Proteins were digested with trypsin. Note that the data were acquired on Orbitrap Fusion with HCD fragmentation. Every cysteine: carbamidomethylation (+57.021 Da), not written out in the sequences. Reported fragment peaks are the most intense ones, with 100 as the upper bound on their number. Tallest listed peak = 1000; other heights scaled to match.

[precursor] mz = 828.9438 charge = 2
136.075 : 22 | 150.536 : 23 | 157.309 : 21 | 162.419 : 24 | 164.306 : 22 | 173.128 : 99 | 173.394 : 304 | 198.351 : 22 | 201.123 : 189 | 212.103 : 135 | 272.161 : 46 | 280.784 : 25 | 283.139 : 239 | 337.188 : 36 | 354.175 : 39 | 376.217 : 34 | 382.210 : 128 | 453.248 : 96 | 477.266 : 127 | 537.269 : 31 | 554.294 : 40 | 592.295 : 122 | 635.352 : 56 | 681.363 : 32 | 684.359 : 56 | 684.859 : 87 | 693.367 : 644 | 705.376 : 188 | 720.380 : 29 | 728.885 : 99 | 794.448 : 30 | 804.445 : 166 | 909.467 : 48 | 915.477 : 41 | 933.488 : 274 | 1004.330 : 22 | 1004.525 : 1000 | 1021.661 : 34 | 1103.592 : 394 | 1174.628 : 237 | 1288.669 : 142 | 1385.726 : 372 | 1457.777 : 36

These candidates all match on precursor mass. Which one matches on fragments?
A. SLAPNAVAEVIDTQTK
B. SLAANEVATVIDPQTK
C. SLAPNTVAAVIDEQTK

Candidate A. Matched ions (b and y): 16 for A, 6 for B and 8 for C.

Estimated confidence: firm, 99%
Peak identities:
173.128: a2
201.123: b2
212.103: internal PN
272.161: b3
283.139: internal APN
354.175: internal APNA
376.217: y3
382.210: internal PNAV
453.248: internal PNAVA
477.266: y4
537.269: b6-NH3
554.294: b6
592.295: y5
635.352: b7-H2O
684.359: y13-H2O(2+)
684.859: y13-NH3(2+)
693.367: y13(2+)
705.376: y6
728.885: y14(2+)
804.445: y7
915.477: y8-H2O
933.488: y8
1004.525: y9
1103.592: y10
1174.628: y11
1288.669: y12
1385.726: y13